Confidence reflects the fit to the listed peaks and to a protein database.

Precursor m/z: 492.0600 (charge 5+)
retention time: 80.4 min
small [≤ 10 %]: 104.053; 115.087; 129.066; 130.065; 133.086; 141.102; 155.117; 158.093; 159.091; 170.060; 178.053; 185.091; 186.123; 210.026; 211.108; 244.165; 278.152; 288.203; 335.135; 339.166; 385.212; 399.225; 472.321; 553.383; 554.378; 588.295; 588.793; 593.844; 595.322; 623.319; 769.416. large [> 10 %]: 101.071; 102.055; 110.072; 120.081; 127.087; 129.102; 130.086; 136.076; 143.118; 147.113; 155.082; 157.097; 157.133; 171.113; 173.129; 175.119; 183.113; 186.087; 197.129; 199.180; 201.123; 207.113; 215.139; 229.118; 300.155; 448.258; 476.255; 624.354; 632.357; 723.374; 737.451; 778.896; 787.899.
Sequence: AVEVQGPSLESGDHGKIKFPTMK picked at isotope +1 0.90
Modified residues: none | Theoretical neutral mass: 2454.2577 Da | Bond coverage: 10 of 22 | Protein's organism: Homo sapiens
Fragment assignments: y1 +K = 147.113 | y2 +M = 278.152 | y4 +PT = 476.255 | y5 +F = 623.319 | y10(2+) = 593.844 | y13(2+) +SGD = 723.374 | y14(2+) +E = 787.899 | b2 +AV = 171.113 | b3 +E = 300.155 | b4 +V = 399.225 | y1-18 = 129.102 | y1-17 = 130.086 | y14-18(2+) = 778.896 | a2 = 143.118 | immonium Q = 101.071 | immonium E = 102.055 | immonium M = 104.053 | immonium H = 110.072 | immonium F = 120.081

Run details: The sample under study is from Homo sapiens. Sample conditions: material: peripheral blood mononuclear cells; treatment: inflammatory stimulation plus dexamethasone; extract: nuclear proteins; method: Q Exactive LC-MS/MS. Enzyme: trypsin. Note that fragmentation was by HCD.